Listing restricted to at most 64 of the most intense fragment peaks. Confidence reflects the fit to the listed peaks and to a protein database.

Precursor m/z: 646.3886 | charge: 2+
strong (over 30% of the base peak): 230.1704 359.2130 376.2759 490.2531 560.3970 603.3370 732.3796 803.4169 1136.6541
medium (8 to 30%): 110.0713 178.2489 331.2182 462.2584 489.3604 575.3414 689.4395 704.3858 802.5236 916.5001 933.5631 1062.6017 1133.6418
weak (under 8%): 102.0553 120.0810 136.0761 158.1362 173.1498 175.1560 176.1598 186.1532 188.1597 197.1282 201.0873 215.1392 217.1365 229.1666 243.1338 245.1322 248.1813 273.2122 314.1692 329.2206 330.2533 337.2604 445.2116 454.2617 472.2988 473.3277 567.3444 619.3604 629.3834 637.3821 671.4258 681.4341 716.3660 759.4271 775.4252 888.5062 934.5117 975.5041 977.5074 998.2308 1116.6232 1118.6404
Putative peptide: [TMT6plex]-EMIEALK[TMT6plex]
Match confidence: fairly confident
Not ruled out: [TMT6plex]-EMLEALK[TMT6plex] (doubtful)
Leucine and isoleucine cannot be told apart here.
Modified residues: a TMT 6/10/11-plex tag on the N-terminus and a TMT 6/10/11-plex tag on K7; Precursor neutral mass: 1290.763 Da; Stretches of unproven order: none
Marked peaks (first sequence):
| m/z | ion |
|---|---|
| 102.0553 | immonium E |
| 201.0873 | internal-EA |
| 215.1392 | internal-IE-CO |
| 217.1365 | internal-MI-CO |
| 230.1704 | intact tag |
| 243.1338 | internal-IE |
| 245.1322 | internal-MI |
| 314.1692 | internal-IEA |
| 331.2182 | a1 |
| 359.2130 | b1 |
| 376.2759 | y1 |
| 445.2116 | internal-MIEA |
| 462.2584 | a2 |
| 489.3604 | y2 |
| 490.2531 | b2 |
| 560.3970 | y3 |
| 575.3414 | a3 |
| 603.3370 | b3 |
| 637.3821 | precursor-H2O^2 |
| 671.4258 | y4-H2O |
| 689.4395 | y4 |
| 704.3858 | a4 |
| 732.3796 | b4 |
| 775.4252 | a5 |
| 802.5236 | y5 |
| 803.4169 | b5 |
| 888.5062 | a6 |
| 916.5001 | b6 |
| 933.5631 | y6 |

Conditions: Sample: Homo sapiens. Experimental condition: material: secretome (cell culture supernatant). Proteins were subjected to digestion with trypsin. Instrument | Q Exactive.